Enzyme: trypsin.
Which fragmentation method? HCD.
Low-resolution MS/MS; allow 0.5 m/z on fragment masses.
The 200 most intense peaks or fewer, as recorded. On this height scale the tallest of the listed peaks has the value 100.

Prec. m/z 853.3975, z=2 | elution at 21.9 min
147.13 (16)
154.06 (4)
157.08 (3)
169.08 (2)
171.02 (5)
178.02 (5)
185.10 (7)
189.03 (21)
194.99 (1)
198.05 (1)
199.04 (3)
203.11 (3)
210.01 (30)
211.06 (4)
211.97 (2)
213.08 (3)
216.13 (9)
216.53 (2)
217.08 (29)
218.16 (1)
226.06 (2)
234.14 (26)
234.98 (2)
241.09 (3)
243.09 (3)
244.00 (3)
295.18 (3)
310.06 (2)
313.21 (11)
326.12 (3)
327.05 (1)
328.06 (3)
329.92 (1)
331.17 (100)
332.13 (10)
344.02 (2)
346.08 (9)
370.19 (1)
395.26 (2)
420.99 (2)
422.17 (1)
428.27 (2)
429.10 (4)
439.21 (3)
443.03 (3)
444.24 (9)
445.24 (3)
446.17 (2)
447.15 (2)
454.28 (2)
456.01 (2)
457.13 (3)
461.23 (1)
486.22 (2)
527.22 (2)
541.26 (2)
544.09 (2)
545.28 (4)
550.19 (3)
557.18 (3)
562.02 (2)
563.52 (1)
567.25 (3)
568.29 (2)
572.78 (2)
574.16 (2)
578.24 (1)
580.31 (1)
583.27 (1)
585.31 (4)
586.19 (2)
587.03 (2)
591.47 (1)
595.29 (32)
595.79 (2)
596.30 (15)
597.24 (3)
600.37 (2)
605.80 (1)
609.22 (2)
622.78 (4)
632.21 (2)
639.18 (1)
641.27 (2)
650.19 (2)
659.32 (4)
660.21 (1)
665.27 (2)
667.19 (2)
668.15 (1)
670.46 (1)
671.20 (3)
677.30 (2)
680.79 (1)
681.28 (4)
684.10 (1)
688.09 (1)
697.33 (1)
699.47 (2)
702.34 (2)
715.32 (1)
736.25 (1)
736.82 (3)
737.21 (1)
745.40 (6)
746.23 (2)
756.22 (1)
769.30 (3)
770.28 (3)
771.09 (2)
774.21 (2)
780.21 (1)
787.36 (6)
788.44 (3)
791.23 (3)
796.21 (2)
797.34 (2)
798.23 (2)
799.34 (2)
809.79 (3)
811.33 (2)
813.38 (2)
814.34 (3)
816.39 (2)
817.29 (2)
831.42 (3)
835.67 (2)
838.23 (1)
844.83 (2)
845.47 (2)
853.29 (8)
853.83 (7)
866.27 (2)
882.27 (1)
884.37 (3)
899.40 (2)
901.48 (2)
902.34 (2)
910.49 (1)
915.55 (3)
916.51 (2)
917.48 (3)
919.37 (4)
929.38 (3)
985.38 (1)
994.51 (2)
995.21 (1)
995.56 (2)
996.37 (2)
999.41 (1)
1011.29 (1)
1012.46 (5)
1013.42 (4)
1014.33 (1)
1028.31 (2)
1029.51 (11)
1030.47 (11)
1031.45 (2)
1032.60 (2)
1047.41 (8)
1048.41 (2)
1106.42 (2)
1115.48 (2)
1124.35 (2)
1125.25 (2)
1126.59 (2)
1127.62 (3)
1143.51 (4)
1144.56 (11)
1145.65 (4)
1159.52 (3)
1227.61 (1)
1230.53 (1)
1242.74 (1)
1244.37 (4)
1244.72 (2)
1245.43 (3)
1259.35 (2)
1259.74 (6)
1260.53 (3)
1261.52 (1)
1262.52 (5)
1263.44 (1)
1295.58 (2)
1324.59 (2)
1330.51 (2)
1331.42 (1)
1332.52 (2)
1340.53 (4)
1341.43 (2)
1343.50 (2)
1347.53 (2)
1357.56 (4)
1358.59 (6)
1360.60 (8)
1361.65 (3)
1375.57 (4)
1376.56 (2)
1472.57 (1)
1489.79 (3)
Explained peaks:
  147.13 y1
  189.03 a2
  199.04 b2-H2O
  216.13 y2-H2O
  217.08 b2
  234.14 y2
  313.21 y3-H2O
  328.06 b3-H2O
  331.17 y3
  346.08 b3
  429.10 b4-H2O
  444.24 y4
  445.24 y4 13C
  544.09 b5-H2O
  545.28 y5
  659.32 y6
  660.21 y6 13C
  769.30 y7-H2O
  774.21 b7-NH3
  787.36 y7
  788.44 y7 13C
  791.23 b7
  915.55 y8
  916.51 y8 13C
  919.37 b8
  1029.51 y9
  1047.41 b9
  1048.41 b9 13C
  1126.59 y10-H2O
  1127.62 y10-NH3
  1143.51 b10-H2O
  1144.56 y10
  1145.65 y10 13C
  1262.52 b11
  1263.44 b11 13C
  1357.56 b12-H2O
  1358.59 b12-NH3
  1360.60 y12
  1361.65 y12 13C
  1375.57 b12
  1376.56 b12 13C
Best candidate: SEETDDNKQNTLPSK
Est. probability: 0.99
Mods: none
Calculated mass: 1704.7802 Da
Precursor error: +0.1 ppm
Intensity explained: 45%
Bonds covered: 12 of 14
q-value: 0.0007
Neutral mass: 1704.780 Da